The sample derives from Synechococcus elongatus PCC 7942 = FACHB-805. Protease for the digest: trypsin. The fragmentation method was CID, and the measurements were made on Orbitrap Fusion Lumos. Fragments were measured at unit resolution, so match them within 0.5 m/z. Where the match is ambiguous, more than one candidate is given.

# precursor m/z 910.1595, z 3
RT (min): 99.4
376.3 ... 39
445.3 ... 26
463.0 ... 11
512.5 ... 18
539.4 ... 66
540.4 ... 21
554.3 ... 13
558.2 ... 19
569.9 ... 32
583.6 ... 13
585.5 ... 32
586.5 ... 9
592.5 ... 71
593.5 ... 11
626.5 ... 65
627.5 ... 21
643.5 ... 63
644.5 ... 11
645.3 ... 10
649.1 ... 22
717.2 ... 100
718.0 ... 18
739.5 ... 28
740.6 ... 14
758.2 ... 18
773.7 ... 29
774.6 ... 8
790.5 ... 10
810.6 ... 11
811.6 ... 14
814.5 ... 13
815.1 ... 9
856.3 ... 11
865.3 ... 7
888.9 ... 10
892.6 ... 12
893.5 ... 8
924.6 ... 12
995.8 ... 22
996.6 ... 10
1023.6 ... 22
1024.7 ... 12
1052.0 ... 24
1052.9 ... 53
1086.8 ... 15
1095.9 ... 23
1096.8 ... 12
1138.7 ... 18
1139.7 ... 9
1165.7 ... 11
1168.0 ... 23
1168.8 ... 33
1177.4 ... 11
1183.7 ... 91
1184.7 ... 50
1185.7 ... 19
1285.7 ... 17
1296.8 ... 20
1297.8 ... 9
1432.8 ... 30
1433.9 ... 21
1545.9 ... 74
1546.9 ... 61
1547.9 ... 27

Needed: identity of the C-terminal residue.
K, that is, lysine.

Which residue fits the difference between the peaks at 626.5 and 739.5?
Measured gap 113.0 versus residue mass 113.1: a match to leucine or isoleucine (L/I).

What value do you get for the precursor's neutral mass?
2727.457 Da, where the mass equals 3 times (m/z − 1.00728).

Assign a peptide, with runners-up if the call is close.
(tmt)-QQVPEIVDFFLPM(ox)EALSYK(tmt)
How sure: 0.99

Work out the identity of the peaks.
b10++ at 717.2; y8 at 1183.7; b11 at 1545.9; y8++ at 592.5; y2 at 539.4; y3 at 626.5; b9++ at 643.5; b11 isotope at 1546.9; y8 isotope at 1184.7; y1 at 376.3; b3 at 585.5; b8++ at 569.9; b10 at 1432.8; b11++ at 773.7; y4 at 739.5; b16++ at 1052.0; b17++ at 1095.9; b15++ at 995.8; b7 at 1023.6; y9++ at 649.1; b10 isotope at 1433.9; y2 isotope at 540.4; y3 isotope at 627.5; y9 at 1296.8; b8 at 1138.7; b7++ at 512.5; b9 at 1285.7; b17-H2O++ or y7 at 1086.8; b5 at 811.6; y4 isotope at 740.6; b6 at 924.6; b7 isotope at 1024.7; y5 at 810.6; b6++ at 463.0; y8-H2O at 1165.7; b18++ or y18-H2O++ at 1177.4; b8 isotope at 1139.7; y9 isotope at 1297.8; b3 isotope at 586.5